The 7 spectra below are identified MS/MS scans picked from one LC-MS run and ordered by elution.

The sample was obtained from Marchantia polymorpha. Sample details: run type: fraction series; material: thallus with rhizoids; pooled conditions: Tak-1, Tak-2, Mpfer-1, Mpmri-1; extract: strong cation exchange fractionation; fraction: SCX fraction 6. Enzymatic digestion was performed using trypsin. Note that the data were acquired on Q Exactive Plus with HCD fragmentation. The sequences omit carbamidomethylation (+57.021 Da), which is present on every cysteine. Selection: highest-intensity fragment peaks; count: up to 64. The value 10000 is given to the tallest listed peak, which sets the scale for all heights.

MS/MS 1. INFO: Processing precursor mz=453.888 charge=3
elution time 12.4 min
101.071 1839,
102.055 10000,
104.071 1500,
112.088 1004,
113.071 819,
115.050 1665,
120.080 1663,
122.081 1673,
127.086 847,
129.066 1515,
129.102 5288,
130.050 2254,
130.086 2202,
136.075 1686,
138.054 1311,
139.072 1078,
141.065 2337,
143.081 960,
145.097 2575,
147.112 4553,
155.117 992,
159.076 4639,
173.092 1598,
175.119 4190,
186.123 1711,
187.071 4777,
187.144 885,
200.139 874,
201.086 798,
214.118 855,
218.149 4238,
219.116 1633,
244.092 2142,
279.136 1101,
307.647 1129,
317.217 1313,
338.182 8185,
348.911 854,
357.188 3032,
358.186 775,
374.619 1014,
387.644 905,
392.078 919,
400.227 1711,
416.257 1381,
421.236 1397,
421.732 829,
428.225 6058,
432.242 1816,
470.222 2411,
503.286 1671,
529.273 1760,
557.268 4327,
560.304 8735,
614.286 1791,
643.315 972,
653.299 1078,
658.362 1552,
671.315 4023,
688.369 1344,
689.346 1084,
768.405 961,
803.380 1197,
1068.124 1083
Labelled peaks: 147.112 y1+ +K, 218.149 y2+ +A, 317.217 y3+ +V, 432.242 y4+ +D, 503.286 y5+ +A, 560.304 y6+ +G, 689.346 y7+ +E, 803.380 y9+ +GG, 357.188 b3+ +RAE, 428.225 b4+ +A, 557.268 b5+ +E, 279.136 b5++, 614.286 b6+ +G, 307.647 b6++, 671.315 b7+ +G, 129.102 y1-H2O+, 130.086 y1-NH3+, 200.139 y2-H2O+, 653.299 b7-H2O+, 400.227 a4+, 529.273 a5+, 643.315 a7+, 244.092 int. EGG, 102.055 immonium E, 112.088 immonium R-NH3
Putative IDs: {"RAEAEGGEGADVAK": "99%"}
PTMs: none
Calculated mass: 1358.6426 Da
Explained intensity: 51%
Cleavages seen: 11 of 13

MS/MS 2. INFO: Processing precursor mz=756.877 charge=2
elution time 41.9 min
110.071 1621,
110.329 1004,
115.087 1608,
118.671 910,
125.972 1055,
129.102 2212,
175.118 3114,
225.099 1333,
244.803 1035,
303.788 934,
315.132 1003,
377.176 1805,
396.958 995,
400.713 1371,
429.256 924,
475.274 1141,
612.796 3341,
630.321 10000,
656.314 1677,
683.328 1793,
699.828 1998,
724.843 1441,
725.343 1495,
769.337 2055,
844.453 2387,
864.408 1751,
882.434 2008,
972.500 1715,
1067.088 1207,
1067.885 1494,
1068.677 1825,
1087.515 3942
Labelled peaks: 175.118 y1+ +R, 377.176 y3+ +SD, 630.321 y6+ +PGV, 844.453 y8+ +TI, 972.500 y9+ +Q, 1087.515 y10+ +D, 612.796 y11++ +H, 656.314 y12++ +S, 699.828 y13++ +S, 769.337 b7+, 882.434 b8+ +I, 864.408 b8-H2O+, 225.099 int. SH, 110.071 immonium H
Putative IDs: {"LSSHDQTIPGVSDR picked at isotope +1": "99%"}
PTMs: none
Calculated mass: 1510.7376 Da
Explained intensity: 62%
Cleavages seen: 10 of 13

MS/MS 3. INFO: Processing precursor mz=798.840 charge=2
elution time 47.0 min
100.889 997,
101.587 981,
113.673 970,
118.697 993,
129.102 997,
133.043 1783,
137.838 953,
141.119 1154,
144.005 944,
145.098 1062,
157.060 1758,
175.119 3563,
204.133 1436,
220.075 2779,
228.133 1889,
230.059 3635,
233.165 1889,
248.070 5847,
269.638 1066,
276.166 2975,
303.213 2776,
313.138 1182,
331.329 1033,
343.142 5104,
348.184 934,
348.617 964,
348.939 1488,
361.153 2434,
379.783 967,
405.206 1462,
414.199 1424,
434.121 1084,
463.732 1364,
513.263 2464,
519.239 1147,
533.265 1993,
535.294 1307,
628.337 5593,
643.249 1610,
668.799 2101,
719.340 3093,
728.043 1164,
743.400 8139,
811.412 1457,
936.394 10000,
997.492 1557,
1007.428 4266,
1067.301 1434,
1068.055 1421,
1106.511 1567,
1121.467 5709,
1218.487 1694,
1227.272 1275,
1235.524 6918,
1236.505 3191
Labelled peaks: 175.119 y1+ +R, 276.166 y2+ +T, 405.206 y3+ +E, 533.265 y4+ +Q, 719.340 y5+ +W, 936.394 y7+ +GC, 1007.428 y8+ +A, 1121.467 y9+ +N, 1235.524 y10+ +N, 248.070 b2+ +CS, 361.153 b3+ +I, 1218.487 y10-NH3+, 230.059 b2-H2O+, 343.142 b3-H2O+, 643.249 b6-NH3+, 133.043 a1+, 220.075 a2+, 228.133 int. IN
Putative IDs: {"CSINNAGCWQETR picked at isotope +1": "99%"}
PTMs: only the fixed ones
Calculated mass: 1594.6617 Da
Explained intensity: 52%
Cleavages seen: 10 of 12
Protein: EGF-like calcium-binding domain-containing protein (Mp_7g13540, A0AAF6BZ78)

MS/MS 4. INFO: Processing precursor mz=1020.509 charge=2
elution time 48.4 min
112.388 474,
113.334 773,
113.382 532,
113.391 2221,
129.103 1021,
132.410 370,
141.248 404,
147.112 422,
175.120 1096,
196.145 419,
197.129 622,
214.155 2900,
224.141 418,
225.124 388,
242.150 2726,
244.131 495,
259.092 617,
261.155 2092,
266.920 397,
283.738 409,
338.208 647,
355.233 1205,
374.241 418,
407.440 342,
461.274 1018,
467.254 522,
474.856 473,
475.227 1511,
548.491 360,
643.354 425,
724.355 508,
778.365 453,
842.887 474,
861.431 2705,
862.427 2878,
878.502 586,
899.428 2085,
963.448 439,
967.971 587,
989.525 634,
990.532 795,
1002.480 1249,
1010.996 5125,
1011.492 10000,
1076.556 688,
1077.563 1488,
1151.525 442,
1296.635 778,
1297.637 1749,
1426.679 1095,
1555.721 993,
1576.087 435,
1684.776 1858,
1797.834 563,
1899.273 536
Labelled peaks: 147.112 y1+ +K, 261.155 y2+ +N, 374.241 y3+ +L, 461.274 y4+ +S, 861.431 y8+, 989.525 y9+ +K, 1076.556 y10+ +S, 1296.635 y12+ +GY, 242.150 b2+ +QI, 355.233 b3+ +I, 129.103 y1-H2O+, 244.131 y2-NH3+, 224.141 b2-H2O+, 225.124 b2-NH3+, 338.208 b3-NH3+, 467.254 b4-NH3+, 724.355 b6-H2O+, 214.155 a2+, 1010.996 parent-NH3++, 862.427 y8+ isotope, 990.532 y9+ isotope, 1011.492 parent-NH3++ isotope, 1077.563 y10+ isotope, 1297.637 y12+ isotope
Putative IDs: {"QIIEEEGYSKPSSESLNK picked at isotope +2": "99%"}
PTMs: none
Calculated mass: 2036.9902 Da
Explained intensity: 64%
Cleavages seen: 10 of 17

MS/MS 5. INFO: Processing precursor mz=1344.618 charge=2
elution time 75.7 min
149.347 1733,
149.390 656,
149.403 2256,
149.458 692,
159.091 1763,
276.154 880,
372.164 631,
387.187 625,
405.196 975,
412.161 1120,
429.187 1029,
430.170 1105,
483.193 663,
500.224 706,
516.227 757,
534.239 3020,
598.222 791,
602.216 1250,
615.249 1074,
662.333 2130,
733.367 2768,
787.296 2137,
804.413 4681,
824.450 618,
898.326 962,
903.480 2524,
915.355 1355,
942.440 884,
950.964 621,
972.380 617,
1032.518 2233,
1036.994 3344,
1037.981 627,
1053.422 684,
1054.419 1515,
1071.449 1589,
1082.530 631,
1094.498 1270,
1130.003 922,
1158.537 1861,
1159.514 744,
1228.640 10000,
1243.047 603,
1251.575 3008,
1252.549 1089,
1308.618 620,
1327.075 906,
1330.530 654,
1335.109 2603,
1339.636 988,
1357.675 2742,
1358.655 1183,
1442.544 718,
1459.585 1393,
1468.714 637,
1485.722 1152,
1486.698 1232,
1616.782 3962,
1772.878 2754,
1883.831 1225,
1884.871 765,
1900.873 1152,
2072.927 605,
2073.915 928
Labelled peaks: 276.154 y2+ +EK, 405.196 y3+ +E, 534.239 y4+ +E, 662.333 y5+ +K, 733.367 y6+ +A, 804.413 y7+ +A, 903.480 y8+ +V, 1032.518 y9+ +E, 1228.640 y11+ +PV, 1357.675 y12+ +E, 1485.722 y13+ +Q, 1616.782 y14+ +M, 1772.878 y16+ +GV, 950.964 y17++ +Q, 1036.994 y19++ +GD, 1094.498 y20++ +D, 1158.537 y22++ +GA, 1251.575 y23++ +W, 1308.618 y24++ +N, 372.164 b3+ +ANW, 429.187 b4+ +G, 500.224 b5+ +A, 615.249 b6+ +D, 787.296 b8+ +GD, 915.355 b9+ +Q, 972.380 b10+ +G, 1071.449 b11+ +V, 1330.530 b13+ +MQ, 1459.585 b14+ +E, 1883.831 b18+, 387.187 y3-H2O+, 516.227 y4-H2O+, 1468.714 y13-NH3+, 942.440 y17-NH3++, 1243.047 y23-NH3++, 412.161 b4-NH3+, 483.193 b5-NH3+, 598.222 b6-NH3+, 898.326 b9-NH3+, 1053.422 b11-H2O+, 1054.419 b11-NH3+, 1442.544 b14-NH3+, 1335.109 parent-H2O++, 430.170 int. WGAD, 159.091 immonium W
Putative IDs: {"ANWGADGDQGVMQEPVEVAAKEEEK picked at isotope +1": "99%"}
PTMs: none
Calculated mass: 2686.2181 Da
Explained intensity: 81%
Cleavages seen: 21 of 24
Protein: Hyaluronan/mRNA-binding protein domain-containing protein (Mp_4g04410, A0AAF6B6A8)

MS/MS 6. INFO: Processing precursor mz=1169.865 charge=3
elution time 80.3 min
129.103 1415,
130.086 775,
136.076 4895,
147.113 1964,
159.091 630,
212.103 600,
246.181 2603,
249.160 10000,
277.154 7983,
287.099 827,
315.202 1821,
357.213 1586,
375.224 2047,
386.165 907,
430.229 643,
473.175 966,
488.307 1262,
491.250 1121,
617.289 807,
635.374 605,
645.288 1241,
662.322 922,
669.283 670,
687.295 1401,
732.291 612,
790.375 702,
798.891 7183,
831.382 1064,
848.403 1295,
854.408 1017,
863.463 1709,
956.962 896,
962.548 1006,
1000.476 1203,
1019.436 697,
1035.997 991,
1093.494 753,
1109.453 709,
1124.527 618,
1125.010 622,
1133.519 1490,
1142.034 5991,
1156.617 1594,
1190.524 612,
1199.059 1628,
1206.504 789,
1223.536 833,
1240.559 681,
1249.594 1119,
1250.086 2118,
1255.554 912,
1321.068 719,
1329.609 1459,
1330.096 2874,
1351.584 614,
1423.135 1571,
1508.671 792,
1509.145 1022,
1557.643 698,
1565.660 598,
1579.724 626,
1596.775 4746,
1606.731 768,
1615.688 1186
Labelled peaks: 147.113 y1+ +K, 246.181 y2+ +V, 375.224 y3+ +E, 488.307 y4+ +I, 635.374 y5+ +F, 863.463 y7+ +NN, 1156.617 y10+ +GHV, 1596.775 y14+, 798.891 y14++, 956.962 y17++ +STQ, 1000.476 y18++ +S, 1035.997 y19++ +A, 1142.034 y21++ +PD, 1199.059 y22++ +N, 1249.594 y23++ +T, 1329.609 y24++ +C, 277.154 b2+ +YI, 491.250 b4+ +VD, 662.322 b6+ +GN, 848.403 b7+ +W, 129.103 y1-H2O+, 130.086 y1-NH3+, 357.213 y3-H2O+, 790.375 y14-NH3++, 854.408 y15-NH3++, 1133.519 y21-NH3++, 1321.068 y24-NH3++, 645.288 b6-NH3+, 249.160 a2+, 212.103 int. NP, 287.099 int. DGN, 386.165 int. VDGN, 473.175 int. DGNW, 136.076 immonium Y, 159.091 immonium W, 1250.086 y23++ isotope
Putative IDs: {"YIVDGNWCTNPDASSTQPNNDGHVNNFIEVK picked at isotope +2": "95%"}
PTMs: only the fixed ones
Calculated mass: 3504.5641 Da
Explained intensity: 75%
Cleavages seen: 18 of 30

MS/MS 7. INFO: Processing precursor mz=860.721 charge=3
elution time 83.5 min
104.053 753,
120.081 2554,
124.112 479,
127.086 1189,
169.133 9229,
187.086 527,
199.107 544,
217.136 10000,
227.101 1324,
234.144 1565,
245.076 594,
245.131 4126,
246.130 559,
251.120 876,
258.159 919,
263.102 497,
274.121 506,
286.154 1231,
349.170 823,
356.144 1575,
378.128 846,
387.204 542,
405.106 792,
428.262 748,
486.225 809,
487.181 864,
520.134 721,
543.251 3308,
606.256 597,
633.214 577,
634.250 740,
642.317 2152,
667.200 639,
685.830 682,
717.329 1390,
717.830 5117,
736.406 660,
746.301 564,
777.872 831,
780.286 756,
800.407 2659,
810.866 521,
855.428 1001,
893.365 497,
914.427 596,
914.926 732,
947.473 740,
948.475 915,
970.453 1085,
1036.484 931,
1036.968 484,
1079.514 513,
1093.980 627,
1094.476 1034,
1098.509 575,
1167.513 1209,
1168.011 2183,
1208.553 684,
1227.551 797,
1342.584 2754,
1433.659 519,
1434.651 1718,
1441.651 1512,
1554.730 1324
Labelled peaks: 234.144 y2+ +SK, 349.170 y3+ +D, 486.225 y4+ +H, 543.251 y5+ +G, 642.317 y6+ +V, 855.428 y8+ +NV, 970.453 y9+ +D, 1098.509 y10+ +Q, 1227.551 y11+ +E, 1342.584 y12+ +D, 1441.651 y13+ +V, 1554.730 y14+ +L, 777.872 y14++, 914.427 y16++ +CI, 1093.980 y19++ +DDE, 1167.513 y20++ +F, 245.131 b2+ +LM, 217.136 a2+, 245.076 int. DE, 263.102 int. FD, 274.121 int. CI, 378.128 int. FDD, 387.204 int. CIL, 405.106 int. DEC, 520.134 int. DDEC, 104.053 immonium M, 120.081 immonium F, 914.926 y16++ isotope, 1094.476 y19++ isotope, 1168.011 y20++ isotope
Putative IDs: {"LMFDDECILVDEQDNVVGHDSK picked at isotope +2": "99%"}
PTMs: only the fixed ones
Calculated mass: 2577.1363 Da
Explained intensity: 53%
Cleavages seen: 15 of 21
Protein: isopentenyl-diphosphate Delta-isomerase (AXG93_745s1210, A0A176VQY4)